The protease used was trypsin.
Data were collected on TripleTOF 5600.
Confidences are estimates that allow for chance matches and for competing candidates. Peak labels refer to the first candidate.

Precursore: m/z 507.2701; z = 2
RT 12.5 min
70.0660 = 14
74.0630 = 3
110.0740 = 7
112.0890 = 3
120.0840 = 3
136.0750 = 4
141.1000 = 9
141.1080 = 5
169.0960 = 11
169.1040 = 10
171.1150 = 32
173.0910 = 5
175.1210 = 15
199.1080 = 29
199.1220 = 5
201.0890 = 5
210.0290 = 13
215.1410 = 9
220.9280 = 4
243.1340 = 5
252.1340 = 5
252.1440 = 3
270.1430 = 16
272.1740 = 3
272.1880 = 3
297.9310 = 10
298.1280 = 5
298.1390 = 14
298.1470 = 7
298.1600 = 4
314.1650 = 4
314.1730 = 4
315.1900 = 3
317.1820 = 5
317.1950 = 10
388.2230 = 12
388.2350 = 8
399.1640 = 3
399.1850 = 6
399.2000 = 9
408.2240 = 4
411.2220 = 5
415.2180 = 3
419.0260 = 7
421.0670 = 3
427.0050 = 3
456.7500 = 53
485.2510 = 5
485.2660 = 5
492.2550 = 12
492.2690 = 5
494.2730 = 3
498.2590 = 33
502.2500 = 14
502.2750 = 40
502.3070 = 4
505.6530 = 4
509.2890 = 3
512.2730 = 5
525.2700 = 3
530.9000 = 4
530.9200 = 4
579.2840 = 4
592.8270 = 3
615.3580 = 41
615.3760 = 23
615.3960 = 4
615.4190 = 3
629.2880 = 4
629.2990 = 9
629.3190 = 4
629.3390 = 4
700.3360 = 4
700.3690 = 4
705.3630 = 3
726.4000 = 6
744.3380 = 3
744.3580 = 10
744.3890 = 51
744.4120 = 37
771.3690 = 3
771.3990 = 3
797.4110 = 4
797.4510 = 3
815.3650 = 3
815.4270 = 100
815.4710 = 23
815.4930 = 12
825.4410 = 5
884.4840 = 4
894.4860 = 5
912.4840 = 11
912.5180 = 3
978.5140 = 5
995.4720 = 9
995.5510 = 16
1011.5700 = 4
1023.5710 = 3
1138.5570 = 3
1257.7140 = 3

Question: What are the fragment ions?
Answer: y_1 175.1210; y_3 317.1950; y_4 388.2350; y_5 502.2750; y_6 615.3580; y_7 744.3890; y_8 815.4270; y_8(2+) 408.2240; y_9 912.4840; y_9(2+) 456.7500; b_2 199.1080; b_3 270.1430; b_4 399.1850; b_5 512.2730; y_5-17 485.2510; y_7-18 726.4000; y_8-18 797.4110; y_9-18 894.4860; b_3-18 252.1340; a_2 171.1150; precursor-18(2+) 498.2590; PA internal 169.0960; AE-28 internal 173.0910; AE internal 201.0890; EL-28 internal 215.1410; EL internal 243.1340; PAE internal 298.1390; AEL internal 314.1730; PAEL internal 411.2220; PAELN internal 525.2700; Imm-P 70.0660

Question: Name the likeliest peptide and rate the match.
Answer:
- TPAELNAAAR	99%

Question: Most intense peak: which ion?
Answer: m/z 815.4270 is labelled y_8, which refers to the last 8 residues (AELNAAAR), charge 1+.

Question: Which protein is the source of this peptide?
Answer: 5-methyltetrahydropteroyltriglutamate--homocysteine methyltransferase (metE, A0ABN8VG45), residues 224 to 233.

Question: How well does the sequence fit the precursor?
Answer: Calculated m/z: 507.2724; error: -4.4 ppm.

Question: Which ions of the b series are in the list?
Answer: b2, b3, b4 and b5.